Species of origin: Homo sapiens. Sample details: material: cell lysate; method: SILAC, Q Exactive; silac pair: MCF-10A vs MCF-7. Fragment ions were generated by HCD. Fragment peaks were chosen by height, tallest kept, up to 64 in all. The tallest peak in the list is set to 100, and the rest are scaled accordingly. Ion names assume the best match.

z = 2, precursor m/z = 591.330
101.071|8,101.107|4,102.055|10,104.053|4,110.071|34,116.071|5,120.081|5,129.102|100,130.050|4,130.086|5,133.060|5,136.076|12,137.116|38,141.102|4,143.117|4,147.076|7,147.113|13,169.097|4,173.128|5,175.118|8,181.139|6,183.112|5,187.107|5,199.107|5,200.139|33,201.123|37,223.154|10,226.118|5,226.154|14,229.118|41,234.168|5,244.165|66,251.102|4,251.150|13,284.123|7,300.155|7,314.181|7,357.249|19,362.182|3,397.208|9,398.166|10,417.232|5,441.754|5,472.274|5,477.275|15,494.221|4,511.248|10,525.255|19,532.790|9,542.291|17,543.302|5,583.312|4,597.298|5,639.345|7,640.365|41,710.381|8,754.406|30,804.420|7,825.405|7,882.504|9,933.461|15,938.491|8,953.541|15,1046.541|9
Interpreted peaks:
  147.113 y1
  244.165 y2
  357.249 y3
  472.274 y4
  640.365 y6
  754.406 y7
  882.504 y8
  441.754 y8 2+
  953.541 y9
  477.275 y9 2+
  229.118 b2
  300.155 b3
  542.291 b5
  639.345 b6
  710.381 b7
  825.405 b8
  938.491 b9
  129.102 y1-H2O
  130.086 y1-NH3
  226.154 y2-H2O
  532.790 y10-H2O 2+
  201.123 a2
  141.102 int(PA-CO)
  169.097 int(PA)
  200.139 int(AK)
  284.123 int(PAD)
  314.181 int(AKN)
  397.208 int(PADL)
  398.166 int(NPAD)
  101.107 immonium K
  102.055 immonium E
Proposed sequence: VEAKNPADLPK - 99%
Modified residues: none | Chemical formula: C52H88N14O17 | Monoisotopic mass: 1180.6452 Da | Protein: Elongation factor 2 (EEF2, P13639) | Protein's organism: Homo sapiens | Order not fixed by the main ion series: V1-E2